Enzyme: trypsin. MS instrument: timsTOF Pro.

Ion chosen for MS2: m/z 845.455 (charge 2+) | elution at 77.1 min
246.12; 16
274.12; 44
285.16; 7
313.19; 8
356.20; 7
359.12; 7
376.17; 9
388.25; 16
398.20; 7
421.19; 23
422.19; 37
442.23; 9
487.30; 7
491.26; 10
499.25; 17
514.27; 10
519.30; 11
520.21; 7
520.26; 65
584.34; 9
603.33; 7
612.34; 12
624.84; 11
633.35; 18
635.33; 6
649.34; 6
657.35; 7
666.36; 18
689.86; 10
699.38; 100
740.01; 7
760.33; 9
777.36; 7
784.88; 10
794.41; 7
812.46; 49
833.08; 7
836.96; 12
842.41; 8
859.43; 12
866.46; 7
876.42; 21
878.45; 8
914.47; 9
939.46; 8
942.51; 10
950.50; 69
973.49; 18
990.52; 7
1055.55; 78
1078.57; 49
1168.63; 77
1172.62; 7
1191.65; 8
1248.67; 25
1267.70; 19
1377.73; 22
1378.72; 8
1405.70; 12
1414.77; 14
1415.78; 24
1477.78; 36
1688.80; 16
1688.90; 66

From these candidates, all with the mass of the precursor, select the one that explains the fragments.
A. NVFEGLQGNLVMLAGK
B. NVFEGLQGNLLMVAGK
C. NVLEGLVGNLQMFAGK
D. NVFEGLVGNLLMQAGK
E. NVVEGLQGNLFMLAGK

E, NVVEGLQGNLFMLAGK. b and y ions that find a matching peak: 2 for A, 0 for B, 1 for C, 0 for D and 13 for E.

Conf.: almost certain
Fragment annotation:
y4	388.25
y5	519.30
y6	666.36
y9	950.50
y10	1078.57
y11	1191.65
y12	1248.67
y12^2	624.84
y13	1377.73
b3	313.19
b4	442.23
b5	499.25
b6	612.34
y6-17	649.34
a6	584.34
int(GNL)	285.16
Probably co-isolated: C[Carbamidomethyl]IFVINELPDLQAR (2+), giving b2 274.12, b3 421.19, y4 487.30, b4 520.26, b5 633.35, y6 699.38, y7 812.46, y9 1055.55, y10 1168.63, y11 1267.70, y12 1414.77